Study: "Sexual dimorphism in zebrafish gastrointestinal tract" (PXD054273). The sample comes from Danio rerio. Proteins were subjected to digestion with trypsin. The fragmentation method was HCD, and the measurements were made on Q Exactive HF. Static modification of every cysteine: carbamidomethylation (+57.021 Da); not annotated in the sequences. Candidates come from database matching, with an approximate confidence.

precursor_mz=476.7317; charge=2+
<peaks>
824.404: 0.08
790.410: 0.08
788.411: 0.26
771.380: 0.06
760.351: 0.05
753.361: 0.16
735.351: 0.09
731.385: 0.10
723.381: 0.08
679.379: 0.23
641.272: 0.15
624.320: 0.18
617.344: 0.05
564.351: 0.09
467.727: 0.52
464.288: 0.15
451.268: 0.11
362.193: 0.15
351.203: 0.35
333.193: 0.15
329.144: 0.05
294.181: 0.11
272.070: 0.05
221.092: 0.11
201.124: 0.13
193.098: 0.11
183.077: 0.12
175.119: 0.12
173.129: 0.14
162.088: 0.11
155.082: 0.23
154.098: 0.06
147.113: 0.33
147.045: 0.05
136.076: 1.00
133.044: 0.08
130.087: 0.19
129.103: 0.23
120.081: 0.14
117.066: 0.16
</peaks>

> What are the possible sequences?
QAECLGFK
Confidence in the match: 0.99
Other possibilities: -

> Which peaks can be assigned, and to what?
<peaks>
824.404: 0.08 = y7
790.410: 0.08 = unknown
788.411: 0.26 = unknown
771.380: 0.06 = unknown
760.351: 0.05 = unknown
753.361: 0.16 = y6
735.351: 0.09 = y6-H2O
731.385: 0.10 = unknown
723.381: 0.08 = unknown
679.379: 0.23 = unknown
641.272: 0.15 = b6-H2O
624.320: 0.18 = y5
617.344: 0.05 = unknown
564.351: 0.09 = unknown
467.727: 0.52 = precursor-H2O²⁺
464.288: 0.15 = y4
451.268: 0.11 = unknown
362.193: 0.15 = unknown
351.203: 0.35 = y3
333.193: 0.15 = y3-H2O
329.144: 0.05 = b3
294.181: 0.11 = y2
272.070: 0.05 = unknown
221.092: 0.11 = unknown
201.124: 0.13 = unknown
193.098: 0.11 = unknown
183.077: 0.12 = b2-NH3
175.119: 0.12 = unknown
173.129: 0.14 = unknown
162.088: 0.11 = unknown
155.082: 0.23 = unknown
154.098: 0.06 = unknown
147.113: 0.33 = y1
147.045: 0.05 = unknown
136.076: 1.00 = unknown
133.044: 0.08 = Imm-C(cam)
130.087: 0.19 = y1-NH3
129.103: 0.23 = y1-H2O
120.081: 0.14 = Imm-F
117.066: 0.16 = unknown
</peaks>

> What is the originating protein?
Saxitoxin and tetrodotoxin-binding protein 2 (LOC795897, A0A8M1QLM0), residues 157 to 164.